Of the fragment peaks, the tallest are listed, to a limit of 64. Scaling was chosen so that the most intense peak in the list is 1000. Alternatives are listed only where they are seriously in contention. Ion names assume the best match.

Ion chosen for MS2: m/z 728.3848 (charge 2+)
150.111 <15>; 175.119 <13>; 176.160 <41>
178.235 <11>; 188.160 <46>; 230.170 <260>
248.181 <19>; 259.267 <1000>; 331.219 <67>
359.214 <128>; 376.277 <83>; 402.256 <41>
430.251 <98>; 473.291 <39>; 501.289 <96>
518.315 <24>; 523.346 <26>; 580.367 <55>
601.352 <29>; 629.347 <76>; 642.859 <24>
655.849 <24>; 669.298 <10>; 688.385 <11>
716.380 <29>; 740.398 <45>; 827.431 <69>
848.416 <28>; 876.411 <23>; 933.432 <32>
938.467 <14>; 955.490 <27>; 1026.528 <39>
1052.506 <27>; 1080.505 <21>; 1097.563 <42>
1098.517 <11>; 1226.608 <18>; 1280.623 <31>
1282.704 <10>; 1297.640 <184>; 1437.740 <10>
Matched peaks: {"cleaved tag": 230.170, "a(1)": 331.219, "b(1)": 359.214, "y(1)": 376.277, "a(2)": 402.256, "b(2)": 430.251, "a(3)": 473.291, "b(3)": 501.289, "y(2)": 523.346, "y(3)": 580.367, "a(4)": 601.352, "b(4)": 629.347, "a(5)": 688.385, "b(5)": 716.380, "y(4)": 740.398, "y(5)": 827.431, "a(6)": 848.416, "b(6)": 876.411, "b(7)": 933.432, "y(6)-NH3": 938.467, "y(6)": 955.490, "y(7)": 1026.528, "a(8)": 1052.506, "b(8)": 1080.505, "y(8)": 1097.563}
Top candidate: [TMT6plex]-EAAQSC[Carbamidomethyl]GFK[TMT6plex] (secure, 99%)
Precursor neutral mass: 1454.755 Da

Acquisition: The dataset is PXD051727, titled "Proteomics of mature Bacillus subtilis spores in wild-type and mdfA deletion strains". This one is from Bacillus subtilis PY79. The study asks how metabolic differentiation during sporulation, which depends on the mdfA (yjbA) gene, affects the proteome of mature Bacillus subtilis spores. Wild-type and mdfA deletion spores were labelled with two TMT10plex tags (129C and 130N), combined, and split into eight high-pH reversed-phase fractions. Conditions of this sample: strain: PY79; material: mature spores; extract: high pH reversed-phase peptide fraction; fraction: 3. The peptides come from proteins digested with trypsin. Acquisition instrument: Orbitrap Fusion.